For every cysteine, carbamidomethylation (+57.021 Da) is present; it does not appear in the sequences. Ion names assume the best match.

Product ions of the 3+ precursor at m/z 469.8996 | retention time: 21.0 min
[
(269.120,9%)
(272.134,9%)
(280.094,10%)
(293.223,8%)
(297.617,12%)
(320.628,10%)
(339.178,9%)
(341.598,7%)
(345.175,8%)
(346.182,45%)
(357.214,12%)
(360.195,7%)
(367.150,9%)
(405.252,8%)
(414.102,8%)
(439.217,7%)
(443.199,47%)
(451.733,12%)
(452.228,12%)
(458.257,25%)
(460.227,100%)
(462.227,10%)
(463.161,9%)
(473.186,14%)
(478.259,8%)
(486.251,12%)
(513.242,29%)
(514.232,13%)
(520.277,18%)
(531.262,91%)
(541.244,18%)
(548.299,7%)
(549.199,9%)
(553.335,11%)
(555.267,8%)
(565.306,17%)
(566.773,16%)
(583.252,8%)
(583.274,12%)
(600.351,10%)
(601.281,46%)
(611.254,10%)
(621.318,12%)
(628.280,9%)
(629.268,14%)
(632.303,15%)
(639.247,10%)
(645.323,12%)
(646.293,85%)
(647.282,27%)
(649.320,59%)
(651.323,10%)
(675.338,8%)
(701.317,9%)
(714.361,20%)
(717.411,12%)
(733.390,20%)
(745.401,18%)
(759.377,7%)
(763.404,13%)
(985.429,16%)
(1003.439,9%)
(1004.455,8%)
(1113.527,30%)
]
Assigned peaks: 272.134 is y2-NH3 | 346.182 is y3 | 357.214 is int. LKD | 405.252 is b3 | 439.217 is b7(2+) | 443.199 is y4-NH3 | 460.227 is y4 | 473.186 is int. DELD | 514.232 is y5-NH3 | 520.277 is b4 | 531.262 is y5 | 628.280 is y6-H2O | 629.268 is y6-NH3 | 632.303 is b5-NH3 | 646.293 is y6 | 649.320 is b5 | 759.377 is y7 | 985.429 is y9-H2O | 1003.439 is y9 | 1113.527 is y10-H2O
Peptide call: YLKDELDANGNR [99%]
Mods: none | Formula: C59H94N18O22 | Monoisotopic mass: 1406.6790 Da | Share of listed intensity explained: 52% | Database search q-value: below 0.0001 | Taxon: Caulobacter vibrioides | Order taken from the database: Y1-K3, G10-R12

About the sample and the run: Biological source: Caulobacter vibrioides NA1000. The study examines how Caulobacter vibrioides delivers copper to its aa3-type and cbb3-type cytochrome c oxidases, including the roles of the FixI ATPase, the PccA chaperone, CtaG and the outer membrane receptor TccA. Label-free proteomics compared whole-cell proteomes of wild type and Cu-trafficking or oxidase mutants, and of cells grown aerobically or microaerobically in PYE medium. Sample conditions: strain: NA1000; material: whole cells. Proteins were digested with trypsin. The spectra were recorded on timsTOF Pro.